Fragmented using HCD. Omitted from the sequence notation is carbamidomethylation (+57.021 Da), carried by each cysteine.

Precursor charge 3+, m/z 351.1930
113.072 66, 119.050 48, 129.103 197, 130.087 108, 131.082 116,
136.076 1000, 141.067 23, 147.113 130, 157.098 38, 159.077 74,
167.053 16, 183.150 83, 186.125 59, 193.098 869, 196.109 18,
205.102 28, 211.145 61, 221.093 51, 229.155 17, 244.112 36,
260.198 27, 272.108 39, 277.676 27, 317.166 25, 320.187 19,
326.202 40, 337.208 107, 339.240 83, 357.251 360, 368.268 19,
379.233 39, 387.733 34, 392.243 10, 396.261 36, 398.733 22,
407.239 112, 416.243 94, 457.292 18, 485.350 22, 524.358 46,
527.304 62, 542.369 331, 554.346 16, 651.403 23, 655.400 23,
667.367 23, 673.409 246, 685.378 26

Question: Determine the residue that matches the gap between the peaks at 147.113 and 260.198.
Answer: Delta = 113.085; match: leucine or isoleucine (L/I) (residue mass 113.084).

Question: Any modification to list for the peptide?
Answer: Modifications to report: none.

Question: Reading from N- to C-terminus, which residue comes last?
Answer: Lysine, symbol K.

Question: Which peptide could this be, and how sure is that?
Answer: GYGTMGKPIK (prob. 99%)

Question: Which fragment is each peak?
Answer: Imm-Y 136.076, a2 193.098, y3 357.251, y5 542.369, y6 673.409, y1-H2O 129.103, y1 147.113, internal GT-CO 131.082, y8-H2O++ 407.239, y1-NH3 130.087, y6++ 337.208, y8++ 416.243, y3-H2O 339.240, internal PI-CO 183.150, internal GT 159.077, internal PI 211.145, internal GK 186.125, b2 221.093, internal GKPI 396.261, y7++ 387.733, y2 260.198, internal MGK 317.166, internal GT-H2O 141.067, y4 485.350

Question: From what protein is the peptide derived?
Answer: Protein argonaute-3 (AGO3, Q9H9G7), residues 22 to 31.